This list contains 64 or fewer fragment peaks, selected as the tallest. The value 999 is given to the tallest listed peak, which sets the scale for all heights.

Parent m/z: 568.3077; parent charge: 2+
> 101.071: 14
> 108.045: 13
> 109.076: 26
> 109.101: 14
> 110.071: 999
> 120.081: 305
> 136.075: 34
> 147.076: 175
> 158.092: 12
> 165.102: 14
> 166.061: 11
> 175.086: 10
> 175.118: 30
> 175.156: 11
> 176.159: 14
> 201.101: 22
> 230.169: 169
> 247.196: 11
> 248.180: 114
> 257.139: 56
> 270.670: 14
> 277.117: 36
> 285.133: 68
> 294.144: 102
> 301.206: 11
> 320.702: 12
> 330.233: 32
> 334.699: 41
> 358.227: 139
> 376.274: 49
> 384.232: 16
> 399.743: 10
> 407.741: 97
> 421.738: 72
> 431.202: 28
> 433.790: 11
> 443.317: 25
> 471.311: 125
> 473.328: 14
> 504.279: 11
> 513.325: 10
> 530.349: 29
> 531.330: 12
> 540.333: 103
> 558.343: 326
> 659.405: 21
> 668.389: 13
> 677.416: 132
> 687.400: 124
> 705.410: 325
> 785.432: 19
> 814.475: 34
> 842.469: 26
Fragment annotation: y1 +Q (147.076), y2 +F (294.144), y3 +H (431.202), b1 +(tmt)-Q (358.227), b2 +L (471.311), b3 +S (558.343), b4 +F (705.410), b5 +H (842.469), b5²⁺ (421.738), y2-NH3 (277.117), b3-H2O (540.333), b4-H2O (687.400), a1 (330.233), a2 (443.317), a3 (530.349), a4 (677.416), a5 (814.475), int. FH-CO (257.139), int. FH (285.133), imm. Q (101.071), imm. H (110.071), imm. F (120.081), tag ion (230.169)
Peptide call: (tmt)-QLSFHFQ 98%
Share of listed intensity explained: 83% | Cleavages seen: 6 of 6 | From protein: Tryptophan--tRNA ligase, cytoplasmic (Wars1, P32921) | Species: Mus musculus

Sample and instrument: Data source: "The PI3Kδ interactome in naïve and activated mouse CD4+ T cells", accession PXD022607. The biological source of the sample is Mus musculus. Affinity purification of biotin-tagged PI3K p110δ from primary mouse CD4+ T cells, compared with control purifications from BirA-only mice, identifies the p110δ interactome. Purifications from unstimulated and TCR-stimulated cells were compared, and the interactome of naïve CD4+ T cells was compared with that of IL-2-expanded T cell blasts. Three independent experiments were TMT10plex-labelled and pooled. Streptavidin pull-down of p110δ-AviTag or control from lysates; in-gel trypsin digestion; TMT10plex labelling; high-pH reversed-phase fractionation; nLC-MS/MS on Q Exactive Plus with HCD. Sample conditions: material: CD4+ T cell blasts; extract: streptavidin affinity purification; mixed: p110δ-AviTag vs control pull-down, unstimulated vs TCR-stimulated. Digestion of the proteins employed trypsin. Note that the data were acquired on Q Exactive Plus with HCD fragmentation.